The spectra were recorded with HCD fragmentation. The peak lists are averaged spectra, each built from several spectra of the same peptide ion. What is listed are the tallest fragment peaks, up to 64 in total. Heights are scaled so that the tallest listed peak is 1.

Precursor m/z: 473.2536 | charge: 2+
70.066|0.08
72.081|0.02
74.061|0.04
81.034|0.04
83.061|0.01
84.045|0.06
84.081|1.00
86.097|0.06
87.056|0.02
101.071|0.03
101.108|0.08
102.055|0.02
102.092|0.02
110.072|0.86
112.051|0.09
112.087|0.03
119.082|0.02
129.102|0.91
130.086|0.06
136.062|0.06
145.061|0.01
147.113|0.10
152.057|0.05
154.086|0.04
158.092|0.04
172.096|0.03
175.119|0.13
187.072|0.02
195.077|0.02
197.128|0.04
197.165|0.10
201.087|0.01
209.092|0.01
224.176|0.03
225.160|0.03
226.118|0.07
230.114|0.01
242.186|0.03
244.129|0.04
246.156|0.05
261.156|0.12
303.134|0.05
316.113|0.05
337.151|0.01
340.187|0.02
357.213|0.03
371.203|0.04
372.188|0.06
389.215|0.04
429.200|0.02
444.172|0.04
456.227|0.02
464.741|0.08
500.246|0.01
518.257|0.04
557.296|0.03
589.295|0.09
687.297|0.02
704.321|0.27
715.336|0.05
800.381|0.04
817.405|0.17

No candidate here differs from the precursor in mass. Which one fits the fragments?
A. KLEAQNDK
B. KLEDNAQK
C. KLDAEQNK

The answer is KLDAEQNK, option C. Tally of matched b and y ions: 4 for A, 4 for B and 10 for C.

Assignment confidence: secure
Explained peaks: immonium E-H2O at 84.05; immonium K-NH3 at 84.08; immonium L/I at 86.10; immonium N at 87.06; immonium Q at 101.07; a1 at 101.11; immonium E at 102.06; y1-H2O at 129.10; y1-NH3 at 130.09; y1 at 147.11; b2-H2O at 224.18; b2-NH3 at 225.16; b2 at 242.19; y2-NH3 at 244.13; y2 at 261.16; DAE internal at 316.11; b3-NH3 at 340.19; b3 at 357.21; y3-H2O at 371.20; y3-NH3 at 372.19; y3 at 389.22; LDAE internal at 429.20; DAEQ internal at 444.17; p-NH3 2+ at 464.74; y4-H2O at 500.25; y4 at 518.26; b5 at 557.30; y5 at 589.30; y6-NH3 at 687.30; y6 at 704.32; y7-NH3 at 800.38; y7 at 817.41